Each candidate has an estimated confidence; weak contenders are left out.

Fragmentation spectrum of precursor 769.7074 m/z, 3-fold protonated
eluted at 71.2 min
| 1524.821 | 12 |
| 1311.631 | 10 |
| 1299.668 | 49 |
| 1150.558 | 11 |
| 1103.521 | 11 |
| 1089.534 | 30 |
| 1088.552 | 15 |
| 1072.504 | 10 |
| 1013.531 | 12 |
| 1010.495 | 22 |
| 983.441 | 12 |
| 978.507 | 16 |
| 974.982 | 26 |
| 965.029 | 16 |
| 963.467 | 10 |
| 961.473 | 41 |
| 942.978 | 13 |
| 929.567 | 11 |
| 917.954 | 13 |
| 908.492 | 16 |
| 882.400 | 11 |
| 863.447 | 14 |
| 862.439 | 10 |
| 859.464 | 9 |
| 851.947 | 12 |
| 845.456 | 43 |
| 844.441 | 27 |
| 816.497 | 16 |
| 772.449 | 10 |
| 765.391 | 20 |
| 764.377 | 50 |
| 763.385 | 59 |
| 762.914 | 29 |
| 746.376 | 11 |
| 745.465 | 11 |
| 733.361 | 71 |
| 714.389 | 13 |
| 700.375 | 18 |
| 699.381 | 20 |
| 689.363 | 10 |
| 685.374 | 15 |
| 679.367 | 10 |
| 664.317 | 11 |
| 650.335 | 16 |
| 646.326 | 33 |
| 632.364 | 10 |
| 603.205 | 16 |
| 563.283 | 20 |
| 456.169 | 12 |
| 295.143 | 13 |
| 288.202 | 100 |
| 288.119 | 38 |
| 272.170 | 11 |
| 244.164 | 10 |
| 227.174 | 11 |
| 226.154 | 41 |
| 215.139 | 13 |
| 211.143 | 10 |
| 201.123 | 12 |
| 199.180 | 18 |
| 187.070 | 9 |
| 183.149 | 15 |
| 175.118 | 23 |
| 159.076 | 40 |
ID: TGEANM[+15.9949]YPKPIQDLSGWDIR
Estimated confidence: confident, 99%
Mods: oxidation on M6; Theoretical neutral mass: 2306.1001 Da; Error: +0.1 ppm; Bonds covered: 15 of 19; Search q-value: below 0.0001; Protein: Protein RCC2 homolog (100119107, A0A7M7QRQ6); Position in protein: 382-401; Protein's organism: Nasonia vitripennis; Precursor neutral mass: 2306.100 Da
Ions assigned:
| 1524.821 | 12 | [y13+]
| 1311.631 | 10 | [unassigned]
| 1299.668 | 49 | [y11+]
| 1150.558 | 11 | [unassigned]
| 1103.521 | 11 | [y19++]
| 1089.534 | 30 | [y9+]
| 1088.552 | 15 | [unassigned]
| 1072.504 | 10 | [y9-NH3+]
| 1013.531 | 12 | [unassigned]
| 1010.495 | 22 | [y17++]
| 983.441 | 12 | [unassigned]
| 978.507 | 16 | [y17-CH4SO++]
| 974.982 | 26 | [y16++]
| 965.029 | 16 | [unassigned]
| 963.467 | 10 | [unassigned]
| 961.473 | 41 | [y8+]
| 942.978 | 13 | [y16-CH4SO++]
| 929.567 | 11 | [unassigned]
| 917.954 | 13 | [y15++]
| 908.492 | 16 | [unassigned]
| 882.400 | 11 | [unassigned]
| 863.447 | 14 | [unassigned]
| 862.439 | 10 | [unassigned]
| 859.464 | 9 | [unassigned]
| 851.947 | 12 | [unassigned]
| 845.456 | 43 | [unassigned]
| 844.441 | 27 | [y14++]
| 816.497 | 16 | [unassigned]
| 772.449 | 10 | [unassigned]
| 765.391 | 20 | [unassigned]
| 764.377 | 50 | [unassigned]
| 763.385 | 59 | [unassigned]
| 762.914 | 29 | [y13++]
| 746.376 | 11 | [unassigned]
| 745.465 | 11 | [unassigned]
| 733.361 | 71 | [y6+]
| 714.389 | 13 | [y12++]
| 700.375 | 18 | [unassigned]
| 699.381 | 20 | [unassigned]
| 689.363 | 10 | [unassigned]
| 685.374 | 15 | [unassigned]
| 679.367 | 10 | [unassigned]
| 664.317 | 11 | [unassigned]
| 650.335 | 16 | [y11++]
| 646.326 | 33 | [y5+]
| 632.364 | 10 | [unassigned]
| 603.205 | 16 | [b6-NH3+]
| 563.283 | 20 | [unassigned]
| 456.169 | 12 | [b5-NH3+]
| 295.143 | 13 | [unassigned]
| 288.202 | 100 | [y2+]
| 288.119 | 38 | [b3+]
| 272.170 | 11 | [unassigned]
| 244.164 | 10 | [unassigned]
| 227.174 | 11 | [unassigned]
| 226.154 | 41 | [int(PK)]
| 215.139 | 13 | [unassigned]
| 211.143 | 10 | [int(PI)]
| 201.123 | 12 | [int(LS)]
| 199.180 | 18 | [unassigned]
| 187.070 | 9 | [int(GE)]
| 183.149 | 15 | [int(PI-CO)]
| 175.118 | 23 | [y1+]
| 159.076 | 40 | [b2+]

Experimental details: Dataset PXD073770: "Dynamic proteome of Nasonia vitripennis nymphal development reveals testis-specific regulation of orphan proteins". The sample analysed here came from Nasonia vitripennis. Cleavage enzyme: trypsin. Instrument: Q Exactive HF.